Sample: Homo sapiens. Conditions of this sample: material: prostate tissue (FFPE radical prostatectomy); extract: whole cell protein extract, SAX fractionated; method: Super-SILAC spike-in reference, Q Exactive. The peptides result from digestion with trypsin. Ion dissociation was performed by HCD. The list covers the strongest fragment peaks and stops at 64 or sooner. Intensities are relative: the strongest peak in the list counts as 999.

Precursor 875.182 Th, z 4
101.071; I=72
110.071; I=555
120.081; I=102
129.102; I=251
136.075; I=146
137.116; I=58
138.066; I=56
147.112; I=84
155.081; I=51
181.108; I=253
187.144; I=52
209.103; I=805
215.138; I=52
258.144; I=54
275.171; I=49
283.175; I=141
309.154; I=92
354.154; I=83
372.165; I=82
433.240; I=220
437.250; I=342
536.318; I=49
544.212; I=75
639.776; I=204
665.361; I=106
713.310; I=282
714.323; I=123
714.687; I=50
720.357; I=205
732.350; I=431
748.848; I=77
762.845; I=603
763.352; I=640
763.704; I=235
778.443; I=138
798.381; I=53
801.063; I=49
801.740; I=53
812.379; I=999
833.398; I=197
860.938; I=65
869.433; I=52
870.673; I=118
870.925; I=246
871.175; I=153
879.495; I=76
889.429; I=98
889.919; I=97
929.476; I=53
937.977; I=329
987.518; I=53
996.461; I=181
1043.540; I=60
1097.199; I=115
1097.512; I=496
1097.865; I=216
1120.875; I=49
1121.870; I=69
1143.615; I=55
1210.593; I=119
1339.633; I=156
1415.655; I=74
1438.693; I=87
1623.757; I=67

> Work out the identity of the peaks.
* 147.112 = y(1)
* 275.171 = y(2)
* 433.240 = y(4)
* 732.350 = y(7)
* 833.398 = y(8)
* 996.461 = y(9)
* 1097.512 = y(10)
* 1210.593 = y(11)
* 1339.633 = y(12)
* 1438.693 = y(13)
* 860.938 = y(16)++
* 937.977 = y(18)++
* 987.518 = y(19)++
* 1097.199 = y(30)+++
* 1120.875 = y(31)+++
* 209.103 = b(2)
* 372.165 = b(3)
* 544.212 = b(5)
* 639.776 = b(11)++
* 713.310 = b(12)++
* 762.845 = b(13)++
* 1623.757 = b(14)
* 812.379 = b(14)++
* 720.357 = b(20)+++
* 801.063 = b(22)+++
* 129.102 = y(1)-H2O
* 258.144 = y(2)-NH3
* 354.154 = b(3)-H2O
* 181.108 = a(2)
* 870.673 = precursor-H2O++++
* 870.925 = precursor-NH3++++
* 155.081 = int(PG)
* 187.144 = int(IT-CO)
* 215.138 = int(IT)
* 283.175 = int(PGK)
* 309.154 = int(PGPG)
* 437.250 = int(PGPGK)
* 536.318 = int(PGPGKV)
* 101.071 = immonium Q
* 110.071 = immonium H
* 120.081 = immonium F
* 136.075 = immonium Y
* 763.352 = b(13)++ iso1
* 871.175 = precursor-NH3++++ iso1

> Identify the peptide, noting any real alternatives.
HAYGDQYRATDFVVPGPGKVEITYTPSDGTQK, secure